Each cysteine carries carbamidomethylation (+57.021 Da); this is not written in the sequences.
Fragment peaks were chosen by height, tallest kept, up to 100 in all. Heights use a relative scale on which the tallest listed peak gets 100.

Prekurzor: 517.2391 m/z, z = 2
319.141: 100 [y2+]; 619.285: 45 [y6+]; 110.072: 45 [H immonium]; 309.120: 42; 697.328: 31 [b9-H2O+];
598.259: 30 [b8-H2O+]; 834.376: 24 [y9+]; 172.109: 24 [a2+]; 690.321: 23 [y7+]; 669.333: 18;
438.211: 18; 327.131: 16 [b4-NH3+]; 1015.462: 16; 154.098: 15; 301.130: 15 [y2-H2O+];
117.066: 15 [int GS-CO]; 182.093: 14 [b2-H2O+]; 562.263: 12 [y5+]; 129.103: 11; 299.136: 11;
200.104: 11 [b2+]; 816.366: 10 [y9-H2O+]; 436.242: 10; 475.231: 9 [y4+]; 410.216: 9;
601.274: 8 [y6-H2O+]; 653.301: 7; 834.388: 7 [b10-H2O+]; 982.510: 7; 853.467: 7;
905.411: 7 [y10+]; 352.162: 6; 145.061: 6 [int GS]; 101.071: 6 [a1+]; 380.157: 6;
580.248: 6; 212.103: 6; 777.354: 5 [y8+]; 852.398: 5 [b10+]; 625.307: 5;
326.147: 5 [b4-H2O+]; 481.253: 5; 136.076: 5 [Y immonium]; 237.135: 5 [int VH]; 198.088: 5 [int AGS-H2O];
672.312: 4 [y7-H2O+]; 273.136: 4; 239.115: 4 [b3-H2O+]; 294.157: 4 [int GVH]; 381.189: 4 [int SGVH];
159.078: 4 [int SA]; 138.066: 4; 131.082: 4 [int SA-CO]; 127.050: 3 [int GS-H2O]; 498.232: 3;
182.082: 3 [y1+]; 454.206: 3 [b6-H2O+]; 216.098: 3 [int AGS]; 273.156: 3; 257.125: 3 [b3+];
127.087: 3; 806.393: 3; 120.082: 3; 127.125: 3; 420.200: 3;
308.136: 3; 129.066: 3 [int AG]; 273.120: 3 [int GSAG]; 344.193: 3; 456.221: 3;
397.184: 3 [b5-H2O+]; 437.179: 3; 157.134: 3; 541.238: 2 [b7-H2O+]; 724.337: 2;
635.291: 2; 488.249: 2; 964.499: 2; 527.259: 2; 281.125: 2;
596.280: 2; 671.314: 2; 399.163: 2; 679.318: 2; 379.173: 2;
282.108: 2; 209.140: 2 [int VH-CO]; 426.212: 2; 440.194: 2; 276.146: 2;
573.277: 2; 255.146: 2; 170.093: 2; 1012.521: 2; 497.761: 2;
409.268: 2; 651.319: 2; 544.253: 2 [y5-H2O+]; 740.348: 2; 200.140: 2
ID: QAGSAGSGVHY
Match probability: 99%
Modified residues: none
Molecular formula: C43H64N14O16
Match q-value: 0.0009
Source protein: Protein dif-1 (dif-1, Q27257)
Neutral mass: 1032.464 Da
Termini: one end was not made by the enzyme
Residues whose order the peaks leave open: G8-V9

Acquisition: The sample originates from Caenorhabditis elegans. The sample was digested using chymotrypsin.